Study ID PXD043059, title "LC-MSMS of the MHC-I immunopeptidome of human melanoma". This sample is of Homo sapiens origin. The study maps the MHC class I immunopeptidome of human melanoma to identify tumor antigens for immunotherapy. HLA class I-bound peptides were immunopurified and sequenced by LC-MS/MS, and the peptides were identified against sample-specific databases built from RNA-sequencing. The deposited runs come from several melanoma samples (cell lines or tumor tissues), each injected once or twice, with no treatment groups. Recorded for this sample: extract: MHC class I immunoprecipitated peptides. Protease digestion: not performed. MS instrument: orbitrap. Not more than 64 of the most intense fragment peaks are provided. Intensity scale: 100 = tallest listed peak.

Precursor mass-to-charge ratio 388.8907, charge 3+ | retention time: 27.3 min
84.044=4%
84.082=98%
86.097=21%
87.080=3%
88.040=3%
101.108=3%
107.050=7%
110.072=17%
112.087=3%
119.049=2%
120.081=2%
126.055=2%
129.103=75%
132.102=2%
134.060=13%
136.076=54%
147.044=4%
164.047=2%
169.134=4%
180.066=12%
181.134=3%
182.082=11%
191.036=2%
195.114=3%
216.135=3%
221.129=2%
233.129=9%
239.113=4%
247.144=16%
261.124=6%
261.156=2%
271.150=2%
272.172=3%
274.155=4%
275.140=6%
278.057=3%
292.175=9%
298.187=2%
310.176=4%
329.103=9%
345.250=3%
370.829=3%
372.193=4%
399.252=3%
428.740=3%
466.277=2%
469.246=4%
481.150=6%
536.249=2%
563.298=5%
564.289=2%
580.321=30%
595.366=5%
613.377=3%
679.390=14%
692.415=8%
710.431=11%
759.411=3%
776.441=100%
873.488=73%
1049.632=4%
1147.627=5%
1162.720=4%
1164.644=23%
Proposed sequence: KYPPVNRKY [secure, 99%]
Modifications: none; Theoretical neutral mass: 1163.6451 Da; Precursor mass error: +4.4 ppm; Cleavages seen: 7 of 8; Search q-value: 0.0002; Organism: Homo sapiens; Residues the ladder does not order: K1-Y2
What each peak is: y1 (182.08); y2 (310.18); y3 (466.28); y4 (580.32); y5 (679.39); y6 (776.44); y7 (873.49); b3^2 (195.11); y4-NH3 (563.30); y6-NH3 (759.41); y7-NH3^2 (428.74); b2-H2O (274.16); b2-NH3 (275.14); b3-NH3 (372.19); b4-NH3 (469.25); a1 (101.11); internal-YP-CO (233.13); internal-YP (261.12); internal-NR (271.15); internal-PVNRK (595.37); imm. K-NH3 (84.08); imm. R-NH3 (112.09); imm. Y (136.08)